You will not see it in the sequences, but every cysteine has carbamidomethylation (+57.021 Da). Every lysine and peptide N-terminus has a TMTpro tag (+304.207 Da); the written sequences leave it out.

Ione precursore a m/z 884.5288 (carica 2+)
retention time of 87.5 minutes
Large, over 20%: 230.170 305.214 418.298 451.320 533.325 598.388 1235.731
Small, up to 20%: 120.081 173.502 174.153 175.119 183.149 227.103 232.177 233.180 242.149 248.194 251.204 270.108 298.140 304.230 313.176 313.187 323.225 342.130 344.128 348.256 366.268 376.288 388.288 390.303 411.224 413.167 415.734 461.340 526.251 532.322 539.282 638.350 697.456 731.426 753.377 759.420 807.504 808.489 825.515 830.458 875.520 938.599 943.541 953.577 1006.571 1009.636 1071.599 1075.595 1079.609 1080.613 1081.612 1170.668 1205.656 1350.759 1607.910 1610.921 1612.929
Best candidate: IDPEALQVFK (confidence 0.99)
Molecular formula: C70[13C]14H136N14[15N]4O22; Theoretical neutral mass: 1767.0428 Da; Matched intensity: 76%; Neutral mass: 1767.043 Da; Order taken from the database: P3-E4
Peak identities: 120.081 F immonium, 227.103 int(PE), 242.149 int(LQ), 298.140 int(PEA), 305.214 whole tag, 313.187 int(ALQ), 342.130 int(DPE), 390.303 a1, 411.224 int(PEAL), 413.167 int(DPEA), 418.298 b1, 451.320 y1, 533.325 b2, 539.282 int(PEALQ), 598.388 y2, 638.350 int(PEALQV), 697.456 y3, 731.426 a4, 759.420 b4, 807.504 y4-H2O, 808.489 y4-NH3, 825.515 y4, 830.458 b5, 875.520 precursor-H2O^2, 938.599 y5, 943.541 b6, 1009.636 y6, 1071.599 b7, 1170.668 b8, 1235.731 y8, 1350.759 y9

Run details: This one is from Rattus norvegicus. Experimental condition: material: whole brain. Enzyme: trypsin. Spectra were acquired by HCD fragmentation; the instrument was Orbitrap Fusion.